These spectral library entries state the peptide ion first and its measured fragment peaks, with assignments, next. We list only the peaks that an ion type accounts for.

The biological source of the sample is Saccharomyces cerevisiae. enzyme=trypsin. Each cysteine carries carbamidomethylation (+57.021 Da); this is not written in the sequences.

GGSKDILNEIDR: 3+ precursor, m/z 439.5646
157.1087 451 y1-H2O
158.0922 1104 y1-NH3
175.1185 7520 y1
198.1235 590 internal SK-H2O
201.1228 1040 internal DI-CO
215.1401 536 internal EI-CO
216.0983 707 internal NE-CO
216.1349 655 internal SK
225.1240 417 internal EI-H2O
226.0819 898 internal NE-H2O
228.1334 665 internal LN
229.1182 737 internal DI
243.1327 576 internal EI
244.0929 1130 internal NE
273.1189 1626 y2-NH3
290.1458 7656 y2
312.1633 440 b4-H2O
330.1771 740 b4
357.1744 643 internal LNE
403.2300 5986 y3
427.1942 1650 b5-H2O
445.2047 4104 b5
514.2614 1465 y4-H2O
530.2935 2068 a6
532.2728 4788 y4
540.2766 2260 b6-H2O
558.2884 10000 b6
629.2892 4973 y5-NH3
643.3782 561 a7
646.3157 8867 y5
653.3600 753 b7-H2O
671.3751 1786 b7
742.3795 565 y6-NH3
785.4159 493 b8
897.4348 542 b9-NH3
P(correct): 0.99